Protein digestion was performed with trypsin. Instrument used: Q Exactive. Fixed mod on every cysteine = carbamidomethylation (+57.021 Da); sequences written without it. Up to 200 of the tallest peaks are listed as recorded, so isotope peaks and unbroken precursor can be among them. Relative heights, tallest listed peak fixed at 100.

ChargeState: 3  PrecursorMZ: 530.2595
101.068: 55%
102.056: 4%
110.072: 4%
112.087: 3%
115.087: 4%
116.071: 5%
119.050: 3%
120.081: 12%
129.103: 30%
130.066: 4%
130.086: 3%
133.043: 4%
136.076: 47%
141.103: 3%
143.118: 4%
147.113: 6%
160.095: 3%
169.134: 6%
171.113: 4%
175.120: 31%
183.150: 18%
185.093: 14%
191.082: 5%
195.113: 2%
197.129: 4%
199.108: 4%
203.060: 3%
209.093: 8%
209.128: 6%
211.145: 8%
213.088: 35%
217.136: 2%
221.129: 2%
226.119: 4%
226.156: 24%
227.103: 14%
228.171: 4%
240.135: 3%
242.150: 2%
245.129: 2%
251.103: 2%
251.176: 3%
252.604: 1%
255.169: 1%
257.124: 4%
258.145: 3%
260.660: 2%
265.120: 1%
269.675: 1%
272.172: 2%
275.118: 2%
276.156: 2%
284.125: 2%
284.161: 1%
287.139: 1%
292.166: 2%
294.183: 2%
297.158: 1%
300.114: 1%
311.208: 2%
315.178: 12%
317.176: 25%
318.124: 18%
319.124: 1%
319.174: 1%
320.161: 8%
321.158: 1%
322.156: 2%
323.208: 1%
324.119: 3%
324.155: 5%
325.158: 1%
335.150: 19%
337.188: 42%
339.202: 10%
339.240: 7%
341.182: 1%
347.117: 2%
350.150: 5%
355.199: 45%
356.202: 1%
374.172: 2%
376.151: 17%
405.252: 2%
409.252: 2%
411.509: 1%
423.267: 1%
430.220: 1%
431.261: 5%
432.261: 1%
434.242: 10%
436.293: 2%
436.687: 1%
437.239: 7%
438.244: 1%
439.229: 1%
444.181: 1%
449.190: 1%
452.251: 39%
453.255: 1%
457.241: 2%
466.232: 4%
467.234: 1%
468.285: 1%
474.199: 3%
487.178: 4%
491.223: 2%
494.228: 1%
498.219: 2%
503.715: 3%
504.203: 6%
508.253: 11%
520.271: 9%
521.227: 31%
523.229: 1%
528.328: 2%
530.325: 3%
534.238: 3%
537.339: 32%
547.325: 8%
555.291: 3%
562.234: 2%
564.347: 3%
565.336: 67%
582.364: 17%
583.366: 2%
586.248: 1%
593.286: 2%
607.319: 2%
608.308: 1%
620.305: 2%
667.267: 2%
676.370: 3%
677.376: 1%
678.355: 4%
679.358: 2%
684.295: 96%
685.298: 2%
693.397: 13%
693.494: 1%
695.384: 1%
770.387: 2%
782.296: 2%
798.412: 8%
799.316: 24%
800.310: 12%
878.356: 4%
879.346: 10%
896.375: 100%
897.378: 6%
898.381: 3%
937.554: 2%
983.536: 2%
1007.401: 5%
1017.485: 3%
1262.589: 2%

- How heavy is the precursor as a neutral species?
  Applying (m/z − 1.00728) × 3 yields 1587.757 Da.

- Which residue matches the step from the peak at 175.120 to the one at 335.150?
  The residue mass of cysteine (C) with carbamidomethylation is 160.031, which matches the gap of 160.030.

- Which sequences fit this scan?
  KPEPIQPDYWCR
Certainty: very strong, 99%

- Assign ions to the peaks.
  175.120: y1, 335.150: y2, 521.227: y3, 684.295: y4, 799.316: y5, 896.375: y6, 226.156: b2, 355.199: b3, 452.251: b4, 565.336: b5, 693.397: b6, 318.124: y2-NH3, 504.203: y3-NH3, 252.604: y3-NH3++, 667.267: y4-NH3, 782.296: y5-NH3, 878.356: y6-H2O, 879.346: y6-NH3, 1007.401: y7-NH3, 503.715: y7-H2O++, 209.128: b2-NH3, 337.188: b3-H2O, 434.242: b4-H2O, 547.325: b5-H2O, 676.370: b6-NH3, 537.339: a5, 183.150: PI-CO internal, 185.093: PD-CO internal, 199.108: PE-CO internal, 209.093: PE-H2O internal, 211.145: PI internal, 213.088: PD internal, 226.119: QP internal, 227.103: PE internal, 242.150: IQ internal, 319.124: WC-CO internal, 322.156: YW-CO internal, 324.155: PEP internal, 339.202: PIQ internal, 347.117: WC internal, 350.150: YW internal, 376.151: PDY internal, 437.239: PEPI internal, 562.234: PDYW internal, 102.056: E immonium, 112.087: R-NH3 immonium, 133.043: C(cam) immonium, 136.076: Y immonium, 325.158: PEP internal 13C, 356.202: b3 13C, 438.244: PEPI internal 13C, 453.255: b4 13C, 677.376: b6-NH3 13C, 685.298: y4 13C, 897.378: y6 13C, 898.381: y6 13C2
Another precursor seems to contribute: VIRNEEGIAVGFER (3+), giving 508.253: y4, 607.319: y5, 678.355: y6, 798.412: b7